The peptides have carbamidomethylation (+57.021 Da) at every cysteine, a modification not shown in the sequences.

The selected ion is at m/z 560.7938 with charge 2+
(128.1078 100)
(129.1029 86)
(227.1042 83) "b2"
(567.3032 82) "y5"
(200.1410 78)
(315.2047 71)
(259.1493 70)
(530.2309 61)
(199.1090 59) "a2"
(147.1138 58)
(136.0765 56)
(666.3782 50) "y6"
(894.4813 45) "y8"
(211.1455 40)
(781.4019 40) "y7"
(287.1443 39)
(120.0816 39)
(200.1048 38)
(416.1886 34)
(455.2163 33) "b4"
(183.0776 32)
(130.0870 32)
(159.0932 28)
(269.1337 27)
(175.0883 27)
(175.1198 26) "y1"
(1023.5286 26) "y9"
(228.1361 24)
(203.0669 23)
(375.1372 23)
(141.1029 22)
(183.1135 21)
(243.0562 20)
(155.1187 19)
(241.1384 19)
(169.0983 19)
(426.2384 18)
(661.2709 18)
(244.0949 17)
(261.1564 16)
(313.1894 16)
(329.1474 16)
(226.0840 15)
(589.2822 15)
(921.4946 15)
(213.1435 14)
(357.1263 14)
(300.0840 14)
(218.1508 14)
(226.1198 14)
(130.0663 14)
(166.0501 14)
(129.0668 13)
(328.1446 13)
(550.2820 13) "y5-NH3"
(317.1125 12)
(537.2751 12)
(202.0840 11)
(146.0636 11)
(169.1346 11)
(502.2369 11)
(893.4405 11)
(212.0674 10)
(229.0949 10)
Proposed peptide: PEIDVPGHTR 99%
Modifications: none | Theoretical neutral mass: 1119.5673 Da | Mass error: +5.1 ppm | Intensity explained: 24% | Bond coverage: 6 of 9 | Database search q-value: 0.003 | Protein match: Beta-hexosaminidase (A0A8R2AJL6) | Observed mass: 1119.573 Da | Cleavage: one end was not made by the enzyme | Order not shown by the fragments: P6-T9

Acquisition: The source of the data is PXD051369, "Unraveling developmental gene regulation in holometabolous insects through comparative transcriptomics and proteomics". The sample was taken from Bombyx mori. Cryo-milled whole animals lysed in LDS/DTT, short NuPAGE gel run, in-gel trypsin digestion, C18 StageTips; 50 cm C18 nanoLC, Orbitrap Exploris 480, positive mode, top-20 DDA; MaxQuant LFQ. Sample conditions: material: whole animal; time: egg, freshly laid (white); stage: egg. Proteolysis: trypsin. The instrument was Orbitrap Exploris 480, and the fragmentation method was HCD.